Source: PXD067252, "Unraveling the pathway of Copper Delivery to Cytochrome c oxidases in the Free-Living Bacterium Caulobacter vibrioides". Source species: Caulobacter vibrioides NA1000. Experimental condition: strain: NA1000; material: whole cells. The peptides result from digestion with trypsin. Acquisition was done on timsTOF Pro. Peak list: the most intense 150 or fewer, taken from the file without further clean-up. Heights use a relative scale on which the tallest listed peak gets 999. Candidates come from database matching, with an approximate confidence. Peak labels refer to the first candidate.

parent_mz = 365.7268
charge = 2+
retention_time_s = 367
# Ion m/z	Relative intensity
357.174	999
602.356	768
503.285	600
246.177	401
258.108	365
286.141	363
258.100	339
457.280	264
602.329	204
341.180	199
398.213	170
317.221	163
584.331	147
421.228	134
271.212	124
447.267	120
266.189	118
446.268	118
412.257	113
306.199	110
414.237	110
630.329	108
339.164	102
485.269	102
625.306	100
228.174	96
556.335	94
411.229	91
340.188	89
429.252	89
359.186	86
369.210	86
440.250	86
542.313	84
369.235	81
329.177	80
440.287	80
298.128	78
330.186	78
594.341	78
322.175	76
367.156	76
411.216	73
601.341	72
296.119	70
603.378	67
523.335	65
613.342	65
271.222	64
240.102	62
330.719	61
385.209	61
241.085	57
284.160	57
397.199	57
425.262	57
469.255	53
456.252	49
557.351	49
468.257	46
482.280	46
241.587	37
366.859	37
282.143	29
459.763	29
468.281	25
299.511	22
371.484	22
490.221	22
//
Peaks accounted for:
246.18  y(2) +VK
317.22  y(3) +A
446.27  y(4) +E
503.29  y(5) +G
602.36  y(6) +V
228.17  b(2) +KV
414.24  b(4) +GE
485.27  b(5) +A
584.33  b(6) +V
468.26  b(5)-NH3
284.16  b(6)-NH3^2
457.28  a(5)
258.11  internal-GEA
286.14  internal-VGE
Likeliest peptide: KVGEAVK (prob. 98%)
Precursor mass error: +0.8 ppm
Share of listed intensity explained: 39%
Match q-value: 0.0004
Protein match: Dihydrolipoyllysine-residue succinyltransferase component of 2-oxoglutarate dehydrogenase complex (sucB, A0A0H3C529)
Residues: 24-30
Species: Caulobacter vibrioides
Measured neutral mass: 729.439 Da
Order taken from the database: none